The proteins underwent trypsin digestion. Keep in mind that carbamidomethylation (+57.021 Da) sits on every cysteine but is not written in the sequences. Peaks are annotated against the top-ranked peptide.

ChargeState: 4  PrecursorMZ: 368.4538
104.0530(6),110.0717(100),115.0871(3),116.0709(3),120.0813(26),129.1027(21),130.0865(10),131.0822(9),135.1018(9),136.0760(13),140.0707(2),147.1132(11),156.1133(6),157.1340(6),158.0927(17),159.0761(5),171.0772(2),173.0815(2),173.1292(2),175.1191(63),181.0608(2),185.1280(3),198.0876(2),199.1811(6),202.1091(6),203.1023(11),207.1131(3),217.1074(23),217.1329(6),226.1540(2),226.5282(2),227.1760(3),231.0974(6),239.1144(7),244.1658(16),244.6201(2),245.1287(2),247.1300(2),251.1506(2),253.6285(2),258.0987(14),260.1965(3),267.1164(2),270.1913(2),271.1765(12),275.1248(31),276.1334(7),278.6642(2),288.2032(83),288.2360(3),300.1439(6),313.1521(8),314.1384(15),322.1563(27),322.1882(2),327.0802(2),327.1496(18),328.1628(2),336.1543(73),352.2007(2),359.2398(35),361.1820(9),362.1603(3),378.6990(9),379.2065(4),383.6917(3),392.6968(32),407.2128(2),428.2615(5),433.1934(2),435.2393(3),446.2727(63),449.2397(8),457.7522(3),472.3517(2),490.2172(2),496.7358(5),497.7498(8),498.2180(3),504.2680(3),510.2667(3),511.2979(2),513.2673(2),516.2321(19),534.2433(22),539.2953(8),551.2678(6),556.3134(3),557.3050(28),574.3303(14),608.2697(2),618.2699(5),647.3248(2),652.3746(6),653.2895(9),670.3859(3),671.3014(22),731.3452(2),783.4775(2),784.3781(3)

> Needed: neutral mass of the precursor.
The calculation (m/z − 1.00728) × 4 returns 1469.786 Da.

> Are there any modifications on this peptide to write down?
No.

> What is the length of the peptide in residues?
13 residues.

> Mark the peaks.
175.1191 (y1), 288.2032 (y2), 359.2398 (y3), 446.2727 (y4), 574.3303 (y5), 275.1248 (b2), 362.1603 (b3), 433.1934 (b4), 534.2433 (b5), 671.3014 (b6), 336.1543 (b6++), 784.3781 (b7), 392.6968 (b7++), 449.2397 (b8++), 513.2673 (b9++), 158.0927 (y1-NH3), 270.1913 (y2-H2O), 271.1765 (y2-NH3), 428.2615 (y4-H2O), 557.3050 (y5-NH3), 278.6642 (y5-H2O++), 670.3859 (y6-NH3), 783.4775 (y7-NH3), 511.2979 (y9-NH3++), 516.2321 (b5-H2O), 653.2895 (b6-H2O), 327.1496 (b6-H2O++), 383.6917 (b7-H2O++), 504.2680 (b9-H2O++), 247.1300 (a2), 131.0822 (SA-CO internal), 157.1340 (AL-CO internal), 159.0761 (SA internal), 185.1280 (AL internal), 199.1811 (LL-CO internal), 227.1760 (LL internal), 239.1144 (TH internal), 251.1506 (HL internal), 352.2007 (THL internal), 110.0717 (H immonium)

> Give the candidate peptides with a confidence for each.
{"HHSATHLLQSALR": "firm, 99%"}

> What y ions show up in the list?
y1, y2, y3, y4 and y5.